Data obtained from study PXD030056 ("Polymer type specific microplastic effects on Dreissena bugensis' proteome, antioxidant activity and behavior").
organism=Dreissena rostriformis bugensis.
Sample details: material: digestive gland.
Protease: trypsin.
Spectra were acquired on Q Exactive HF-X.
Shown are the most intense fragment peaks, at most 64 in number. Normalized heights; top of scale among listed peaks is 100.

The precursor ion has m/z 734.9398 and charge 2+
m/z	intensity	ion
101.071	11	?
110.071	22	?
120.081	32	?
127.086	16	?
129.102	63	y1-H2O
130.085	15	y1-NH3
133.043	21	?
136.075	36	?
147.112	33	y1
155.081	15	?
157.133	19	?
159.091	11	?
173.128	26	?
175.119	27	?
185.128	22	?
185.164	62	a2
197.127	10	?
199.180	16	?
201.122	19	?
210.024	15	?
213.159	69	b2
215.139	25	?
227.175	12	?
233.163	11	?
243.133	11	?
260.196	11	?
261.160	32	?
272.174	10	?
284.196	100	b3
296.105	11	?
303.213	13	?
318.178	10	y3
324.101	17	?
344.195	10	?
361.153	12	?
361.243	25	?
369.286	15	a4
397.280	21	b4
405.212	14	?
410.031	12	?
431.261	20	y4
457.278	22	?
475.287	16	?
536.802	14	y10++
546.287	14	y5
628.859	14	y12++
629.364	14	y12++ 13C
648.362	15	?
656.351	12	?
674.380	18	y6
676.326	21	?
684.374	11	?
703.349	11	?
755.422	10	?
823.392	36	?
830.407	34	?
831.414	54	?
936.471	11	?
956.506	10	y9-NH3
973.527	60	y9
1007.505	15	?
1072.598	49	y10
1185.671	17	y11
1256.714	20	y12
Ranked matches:
- VIAIVGEIKDIGNK: 0.99
Mass error: -0.7 ppm
Intensity explained: 44%
Cleavages seen: 9 of 13
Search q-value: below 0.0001
Protein match: peptidylprolyl isomerase (DPMN_100765, A0A9D4LHI0)
Location: 52-65
Neutral mass: 1467.865 Da
Residues whose order the peaks leave open: V1-I2, G6-I8, G12-N13